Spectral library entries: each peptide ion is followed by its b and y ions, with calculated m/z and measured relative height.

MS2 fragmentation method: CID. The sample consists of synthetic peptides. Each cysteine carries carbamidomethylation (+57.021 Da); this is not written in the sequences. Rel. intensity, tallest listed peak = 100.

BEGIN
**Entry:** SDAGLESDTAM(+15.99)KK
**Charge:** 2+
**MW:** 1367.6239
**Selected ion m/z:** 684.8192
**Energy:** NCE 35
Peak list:
203.066 ... 1 <b2>
274.103 ... 1 <b3>
275.208 ... 2 <y2>
331.125 ... 4 <b4>
355.181 ... 1 <y6(2+)>
422.243 ... 3 <y3>
444.209 ... 8 <b5>
463.218 ... 2 <y8(2+)>
493.280 ... 3 <y4>
519.760 ... 5 <y9(2+)>
548.271 ... 16 <y10(2+)>
573.251 ... 7 <b6>
583.790 ... 100 <y11(2+)>
594.328 ... 20 <y5>
611.766 ... 1 <b12(2+)>
641.303 ... 2 <y12(2+)>
660.284 ... 1 <b7>
709.355 ... 6 <y6>
775.310 ... 8 <b8>
796.387 ... 26 <y7>
876.358 ... 1 <b9>
925.430 ... 32 <y8>
947.395 ... 1 <b10>
1038.514 ... 4 <y9>
1094.431 ... 2 <b11>
1095.535 ... 5 <y10>
1166.572 ... 2 <y11>
1222.526 ... 2 <b12>
END

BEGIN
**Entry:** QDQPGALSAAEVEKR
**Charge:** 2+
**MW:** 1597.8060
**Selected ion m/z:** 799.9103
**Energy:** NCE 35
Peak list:
244.093 ... 3 <b2>
303.214 ... 25 <y2>
372.151 ... 15 <b3>
432.257 ... 8 <y3>
445.241 ... 2 <y8(2+)>
469.204 ... 3 <b4>
501.783 ... 4 <y9(2+)>
526.226 ... 1 <b5>
531.325 ... 15 <y4>
537.301 ... 5 <y10(2+)>
565.812 ... 3 <y11(2+)>
597.263 ... 5 <b6>
614.338 ... 70 <y12(2+)>
660.367 ... 12 <y5>
678.367 ... 100 <y13(2+)>
710.347 ... 10 <b7>
712.854 ... 1 <b14(2+)>
731.405 ... 19 <y6>
802.442 ... 3 <y7>
889.474 ... 55 <y8>
939.453 ... 2 <b10>
1002.558 ... 36 <y9>
1068.496 ... 3 <b11>
1073.595 ... 9 <y10>
1130.616 ... 9 <y11>
1167.564 ... 4 <b12>
1227.669 ... 85 <y12>
1296.607 ... 8 <b13>
1355.728 ... 2 <y13>
1424.702 ... 3 <b14>
1470.755 ... 1 <y14>
END

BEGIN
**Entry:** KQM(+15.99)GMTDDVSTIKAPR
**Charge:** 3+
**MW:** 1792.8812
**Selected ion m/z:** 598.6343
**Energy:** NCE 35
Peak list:
172.108 ... 1 <y3(2+)>
175.119 ... 18 <y1>
231.112 ... 3 <b4(2+)>
236.156 ... 4 <y4(2+)>
257.161 ... 6 <b2>
272.172 ... 11 <y2>
292.698 ... 9 <y5(2+)>
296.633 ... 4 <b5(2+)>
343.209 ... 39 <y3>
343.221 ... 39 <y6(2+)>
347.157 ... 3 <b6(2+)>
386.737 ... 25 <y7(2+)>
404.196 ... 3 <b3>
436.272 ... 65 <y8(2+)>
461.218 ... 11 <b4>
462.184 ... 8 <b8(2+)>
471.304 ... 56 <y4>
493.785 ... 27 <y9(2+)>
511.718 ... 10 <b9(2+)>
551.299 ... 19 <y10(2+)>
584.388 ... 52 <y5>
592.258 ... 100 <b5>
601.822 ... 6 <y11(2+)>
662.300 ... 13 <b12(2+)>
667.343 ... 17 <y12(2+)>
685.436 ... 24 <y6>
693.306 ... 4 <b6>
695.853 ... 43 <y13(2+)>
726.347 ... 5 <b13(2+)>
761.866 ... 5 <b14(2+)>
769.371 ... 42 <y14(2+)>
772.468 ... 29 <y7>
808.333 ... 14 <b7>
810.392 ... 21 <b15(2+)>
833.400 ... 75 <y15(2+)>
871.536 ... 6 <y8>
923.360 ... 35 <b8>
986.563 ... 4 <y9>
1022.428 ... 9 <b9>
1101.590 ... 1 <y10>
1109.460 ... 4 <b10>
1202.638 ... 2 <y11>
1210.508 ... 5 <b11>
1323.592 ... 3 <b12>
1333.678 ... 1 <y12>
1390.699 ... 1 <y13>
END

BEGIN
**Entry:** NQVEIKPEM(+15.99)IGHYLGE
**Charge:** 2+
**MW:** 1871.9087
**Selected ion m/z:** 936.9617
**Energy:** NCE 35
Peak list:
318.166 ... 1 <y3>
342.177 ... 18 <b3>
468.218 ... 1 <y8(2+)>
471.220 ... 31 <b4>
481.229 ... 6 <y4>
543.268 ... 3 <b9(2+)>
581.266 ... 1 <y10(2+)>
584.304 ... 24 <b5>
618.288 ... 10 <y5>
628.321 ... 1 <b11(2+)>
645.313 ... 3 <y11(2+)>
675.310 ... 18 <y6>
696.851 ... 26 <b12(2+)>
701.855 ... 4 <y12(2+)>
712.399 ... 5 <b6>
766.377 ... 6 <y13(2+)>
778.382 ... 56 <b13(2+)>
788.394 ... 20 <y7>
809.452 ... 7 <b7>
815.911 ... 25 <y14(2+)>
834.924 ... 83 <b14(2+)>
863.435 ... 43 <b15(2+)>
879.940 ... 6 <y15(2+)>
938.494 ... 1 <b8>
1064.472 ... 3 <y9>
1085.530 ... 16 <b9>
1161.525 ... 100 <y10>
1198.614 ... 21 <b10>
1255.635 ... 11 <b11>
1289.620 ... 44 <y11>
1392.694 ... 13 <b12>
1402.703 ... 21 <y12>
1531.746 ... 20 <y13>
1555.757 ... 1 <b13>
1630.815 ... 7 <y14>
1725.863 ... 1 <b15>
END

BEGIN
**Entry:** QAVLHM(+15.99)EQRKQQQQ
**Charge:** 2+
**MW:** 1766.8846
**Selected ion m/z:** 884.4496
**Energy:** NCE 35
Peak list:
275.135 ... 2 <y2>
299.171 ... 6 <b3>
403.194 ... 8 <y3>
412.255 ... 2 <b4>
413.200 ... 1 <b7(2+)>
531.252 ... 16 <y4>
549.314 ... 11 <b5>
619.327 ... 3 <b10(2+)>
659.347 ... 29 <y5>
678.826 ... 61 <y10(2+)>
683.356 ... 7 <b11(2+)>
696.350 ... 7 <b6>
735.368 ... 56 <y11(2+)>
747.386 ... 32 <b12(2+)>
784.902 ... 25 <y12(2+)>
811.415 ... 100 <b13(2+)>
815.448 ... 30 <y6>
820.420 ... 22 <y13(2+)>
825.392 ... 17 <b7>
943.507 ... 49 <y7>
953.451 ... 7 <b8>
1072.549 ... 33 <y8>
1109.552 ... 13 <b9>
1219.585 ... 41 <y9>
1237.647 ... 27 <b10>
1356.644 ... 27 <y10>
1365.706 ... 26 <b11>
1469.728 ... 7 <y11>
1493.764 ... 7 <b12>
1621.823 ... 1 <b13>
END

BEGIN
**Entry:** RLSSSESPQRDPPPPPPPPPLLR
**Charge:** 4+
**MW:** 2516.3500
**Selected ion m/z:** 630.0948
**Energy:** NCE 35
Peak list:
179.116 ... 1 <b3(2+)>
201.147 ... 1 <y3(2+)>
266.148 ... 1 <b5(2+)>
270.192 ... 1 <b2>
288.203 ... 1 <y2>
298.200 ... 1 <y5(2+)>
330.669 ... 1 <b6(2+)>
346.726 ... 2 <y6(2+)>
357.224 ... 1 <b3>
374.185 ... 1 <b7(2+)>
395.253 ... 10 <y7(2+)>
401.287 ... 5 <y3>
415.206 ... 1 <b11(3+)>
422.712 ... 1 <b8(2+)>
443.779 ... 20 <y8(2+)>
444.257 ... 10 <b4>
447.557 ... 22 <b12(3+)>
479.908 ... 100 <b13(3+)>
486.741 ... 1 <b9(2+)>
492.305 ... 19 <y9(2+)>
498.340 ... 4 <y4>
512.258 ... 83 <b14(3+)>
515.968 ... 3 <y14(3+)>
531.289 ... 6 <b5>
540.832 ... 6 <y10(2+)>
544.609 ... 75 <b15(3+)>
558.654 ... 3 <y15(3+)>
564.791 ... 4 <b10(2+)>
576.960 ... 38 <b16(3+)>
595.393 ... 9 <y5>
609.311 ... 18 <b17(3+)>
620.016 ... 3 <y17(3+)>
622.305 ... 28 <b11(2+)>
637.885 ... 4 <y12(2+)>
641.662 ... 1 <b18(3+)>
660.331 ... 2 <b6>
670.831 ... 44 <b12(2+)>
674.013 ... 2 <b19(3+)>
692.445 ... 24 <y6>
695.398 ... 2 <y13(2+)>
706.364 ... 1 <b20(3+)>
719.358 ... 15 <b13(2+)>
747.363 ... 3 <b7>
750.062 ... 3 <y21(3+)>
767.884 ... 22 <b14(2+)>
773.449 ... 2 <y14(2+)>
781.753 ... 1 <b22(3+)>
789.498 ... 49 <y7>
816.410 ... 26 <b15(2+)>
837.478 ... 2 <y15(2+)>
844.416 ... 2 <b8>
864.937 ... 5 <b16(2+)>
886.551 ... 32 <y8>
913.463 ... 2 <b17(2+)>
929.520 ... 1 <y17(2+)>
961.990 ... 1 <b18(2+)>
972.474 ... 1 <b9>
983.604 ... 7 <y9>
994.042 ... 1 <y18(2+)>
1010.516 ... 1 <b19(2+)>
1037.558 ... 1 <y19(2+)>
1080.656 ... 2 <y10>
1115.584 ... 1 <b21(2+)>
1128.576 ... 1 <b10>
1243.603 ... 1 <b11>
END